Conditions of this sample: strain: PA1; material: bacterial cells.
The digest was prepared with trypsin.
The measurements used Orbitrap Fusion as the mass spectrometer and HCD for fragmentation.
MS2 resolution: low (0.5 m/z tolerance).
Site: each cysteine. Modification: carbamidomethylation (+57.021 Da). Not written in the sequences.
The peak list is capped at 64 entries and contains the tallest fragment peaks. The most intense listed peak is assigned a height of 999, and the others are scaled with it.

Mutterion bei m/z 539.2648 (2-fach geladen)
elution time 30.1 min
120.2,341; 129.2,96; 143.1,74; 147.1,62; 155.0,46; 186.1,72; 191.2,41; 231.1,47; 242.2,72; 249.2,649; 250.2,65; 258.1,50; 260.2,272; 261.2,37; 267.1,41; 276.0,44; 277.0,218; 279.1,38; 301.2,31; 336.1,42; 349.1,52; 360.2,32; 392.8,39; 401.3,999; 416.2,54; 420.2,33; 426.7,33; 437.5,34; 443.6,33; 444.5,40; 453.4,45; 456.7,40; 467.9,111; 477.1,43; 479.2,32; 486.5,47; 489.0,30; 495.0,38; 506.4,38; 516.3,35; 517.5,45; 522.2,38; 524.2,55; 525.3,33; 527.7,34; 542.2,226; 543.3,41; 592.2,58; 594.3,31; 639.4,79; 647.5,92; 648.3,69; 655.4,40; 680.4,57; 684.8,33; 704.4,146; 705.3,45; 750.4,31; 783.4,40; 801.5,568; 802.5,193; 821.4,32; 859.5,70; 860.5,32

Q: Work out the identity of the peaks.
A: 147.1 [y1], 260.2 [y2], 647.5 [y6], 704.4 [y7], 801.5 [y8], 401.3 [y8++], 277.0 [b2], 129.2 [y1-H2O], 242.2 [y2-H2O], 516.3 [y5-NH3], 783.4 [y8-H2O], 249.2 [a2], 705.3 [y7 isotope], 802.5 [y8 isotope]

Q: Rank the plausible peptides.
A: FEPGNGTDLK
How sure: confident, 99%

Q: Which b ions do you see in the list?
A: b2.

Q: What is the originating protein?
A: 5'-nucleotidase SurE (surE, A9VY48), residues 214 to 223.